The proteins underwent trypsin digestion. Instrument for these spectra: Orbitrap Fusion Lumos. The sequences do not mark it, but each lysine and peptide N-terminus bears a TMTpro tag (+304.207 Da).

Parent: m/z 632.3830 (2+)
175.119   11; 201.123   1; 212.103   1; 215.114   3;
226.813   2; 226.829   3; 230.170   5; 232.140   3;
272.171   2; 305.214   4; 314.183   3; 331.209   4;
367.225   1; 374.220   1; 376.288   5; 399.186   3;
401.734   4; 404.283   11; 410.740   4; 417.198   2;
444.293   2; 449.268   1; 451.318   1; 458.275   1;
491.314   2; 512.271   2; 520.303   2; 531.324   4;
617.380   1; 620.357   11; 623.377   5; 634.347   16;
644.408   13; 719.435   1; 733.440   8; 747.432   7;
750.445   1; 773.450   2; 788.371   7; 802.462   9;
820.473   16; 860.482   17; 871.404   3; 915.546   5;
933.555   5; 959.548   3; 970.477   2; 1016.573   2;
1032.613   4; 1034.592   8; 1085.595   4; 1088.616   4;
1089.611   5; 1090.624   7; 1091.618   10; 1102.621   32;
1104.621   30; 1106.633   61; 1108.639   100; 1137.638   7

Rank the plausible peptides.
{"VSEISIVGR": 0.99}

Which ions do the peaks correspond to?
y8+ = 860.482 | b5+ = 820.473 | y6+ = 644.408 | b3+ = 620.357 | b1+ = 404.283 | y1+ = 175.119 | b5-H2O+ = 802.462 | b4+ = 733.440 | precursor-H2O++ = 623.377 | b6-H2O+ = 915.546 | b6+ = 933.555 | a1+ = 376.288 | cleaved tag = 305.214 | y5+ = 531.324 | y3+ = 331.209 | y3-NH3+ = 314.183 | y2-NH3+ = 215.114 | y2+ = 232.140 | y7+ = 773.450 | b2+ = 491.314 | SEIS internal = 417.198 | y4+ = 444.293
Looks chimeric with: GSANILVM[Oxidation]PNMEAAR/3 at m/z 632.00, with b2+ = 449.268 | b3+ = 520.303 | b4+ = 634.347 | b5+ = 747.432 | y7+ = 788.371